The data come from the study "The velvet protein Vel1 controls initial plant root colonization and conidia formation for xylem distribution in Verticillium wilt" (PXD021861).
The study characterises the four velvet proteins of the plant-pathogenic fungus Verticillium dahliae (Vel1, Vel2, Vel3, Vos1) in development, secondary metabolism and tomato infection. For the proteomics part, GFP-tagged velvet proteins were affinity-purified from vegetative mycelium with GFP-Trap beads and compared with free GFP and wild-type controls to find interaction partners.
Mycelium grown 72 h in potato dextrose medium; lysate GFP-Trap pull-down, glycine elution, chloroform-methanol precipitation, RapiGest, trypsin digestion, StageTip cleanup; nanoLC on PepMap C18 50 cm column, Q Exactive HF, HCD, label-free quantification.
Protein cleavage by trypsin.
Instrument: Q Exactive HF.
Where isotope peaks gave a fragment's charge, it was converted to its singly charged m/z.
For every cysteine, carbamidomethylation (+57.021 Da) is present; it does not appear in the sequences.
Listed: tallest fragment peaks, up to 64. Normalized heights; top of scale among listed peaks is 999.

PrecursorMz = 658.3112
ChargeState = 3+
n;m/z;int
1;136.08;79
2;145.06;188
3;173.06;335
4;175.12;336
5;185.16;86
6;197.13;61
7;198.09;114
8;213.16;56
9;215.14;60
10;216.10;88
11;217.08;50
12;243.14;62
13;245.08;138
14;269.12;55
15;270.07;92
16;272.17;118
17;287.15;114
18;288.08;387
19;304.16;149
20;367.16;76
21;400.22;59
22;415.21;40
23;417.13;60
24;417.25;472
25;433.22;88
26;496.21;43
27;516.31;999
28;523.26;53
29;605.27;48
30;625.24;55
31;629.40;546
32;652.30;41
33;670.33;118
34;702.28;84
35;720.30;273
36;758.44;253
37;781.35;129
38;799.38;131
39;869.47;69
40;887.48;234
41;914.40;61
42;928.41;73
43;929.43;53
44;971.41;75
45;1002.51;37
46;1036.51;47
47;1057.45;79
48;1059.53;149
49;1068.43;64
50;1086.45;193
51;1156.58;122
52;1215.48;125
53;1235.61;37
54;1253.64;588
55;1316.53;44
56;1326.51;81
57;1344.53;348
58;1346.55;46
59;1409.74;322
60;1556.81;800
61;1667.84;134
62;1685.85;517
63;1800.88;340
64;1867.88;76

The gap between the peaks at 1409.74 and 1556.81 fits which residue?
The gap amounts to 147.07; the matching residue is phenylalanine (F) at residue mass 147.07.

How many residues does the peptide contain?
Its length is 17 residues.

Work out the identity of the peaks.
- 145.06: a2
- 173.06: b2
- 175.12: y1
- 185.16: int. IV-CO
- 213.16: int. IV
- 215.14: int. EI-CO
- 217.08: int. DE-CO
- 243.14: int. EI
- 245.08: int. DE
- 270.07: b3-H2O
- 288.08: b3
- 304.16: y2
- 367.16: int. PPGD
- 400.22: y3-NH3
- 417.13: b4
- 417.25: y3
- 496.21: int. PPGDE
- 516.31: y4
- 625.24: int. PPGDEE
- 629.40: y5
- 702.28: b6-H2O
- 720.30: b6
- 758.44: y6
- 869.47: y7-H2O
- 887.48: y7
- 914.40: b8
- 1002.51: y8
- 1059.53: y9
- 1068.43: b10-H2O
- 1086.45: b10
- 1156.58: y10
- 1215.48: b11
- 1253.64: y11
- 1316.53: a12
- 1344.53: b12
- 1409.74: y12
- 1556.81: y13
- 1667.84: y14-H2O
- 1685.85: y14
- 1800.88: y15

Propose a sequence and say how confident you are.
DGDEFRPPGDEEIVIER
Probability correct: 99%
Alternative assignments: none close

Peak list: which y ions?
y1, y2, y3, y4, y5, y6, y7, y8, y9, y10, y11, y12, y13, y14 and y15.

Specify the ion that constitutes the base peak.
The signal at m/z 516.31 is annotated y4: the last 4 residues (VIER), charge 1+.